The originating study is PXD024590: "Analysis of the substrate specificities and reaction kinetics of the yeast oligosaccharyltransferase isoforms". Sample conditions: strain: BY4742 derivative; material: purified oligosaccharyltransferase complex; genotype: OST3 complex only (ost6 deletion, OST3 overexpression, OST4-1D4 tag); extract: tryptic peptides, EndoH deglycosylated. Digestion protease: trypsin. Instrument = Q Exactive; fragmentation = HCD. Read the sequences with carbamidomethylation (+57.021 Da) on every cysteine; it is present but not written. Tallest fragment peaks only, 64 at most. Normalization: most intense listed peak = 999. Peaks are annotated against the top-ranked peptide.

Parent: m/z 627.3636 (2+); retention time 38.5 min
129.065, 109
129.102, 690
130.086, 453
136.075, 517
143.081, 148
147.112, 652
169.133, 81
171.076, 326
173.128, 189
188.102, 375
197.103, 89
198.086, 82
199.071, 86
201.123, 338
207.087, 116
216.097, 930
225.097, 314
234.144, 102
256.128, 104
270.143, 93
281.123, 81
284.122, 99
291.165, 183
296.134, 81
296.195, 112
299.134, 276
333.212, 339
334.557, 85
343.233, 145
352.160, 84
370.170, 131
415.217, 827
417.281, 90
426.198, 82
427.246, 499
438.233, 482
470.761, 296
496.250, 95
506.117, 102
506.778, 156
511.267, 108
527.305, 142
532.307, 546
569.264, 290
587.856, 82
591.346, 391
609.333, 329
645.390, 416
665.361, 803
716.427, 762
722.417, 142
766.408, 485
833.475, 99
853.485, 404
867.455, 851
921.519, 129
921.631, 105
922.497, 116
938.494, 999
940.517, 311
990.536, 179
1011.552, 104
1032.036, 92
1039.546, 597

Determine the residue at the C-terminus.
Lysine, written K.

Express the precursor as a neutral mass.
1252.713 Da, found by subtracting 1.00728 from the m/z and multiplying the difference by 2.

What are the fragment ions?
147.112 (y1) | 333.212 (y3) | 532.307 (y5) | 645.390 (y6) | 716.427 (y7) | 853.485 (y8) | 427.246 (y8^2) | 940.517 (y9) | 470.761 (y9^2) | 527.305 (y10^2) | 201.123 (b2) | 609.333 (b6) | 722.417 (b7) | 921.519 (b9) | 129.102 (y1-18) | 130.086 (y1-17) | 296.195 (b3-18) | 990.536 (b10-18) | 173.128 (a2) | 296.134 (internal SHA)

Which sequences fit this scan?
* LSISHAIAQSVK - very strong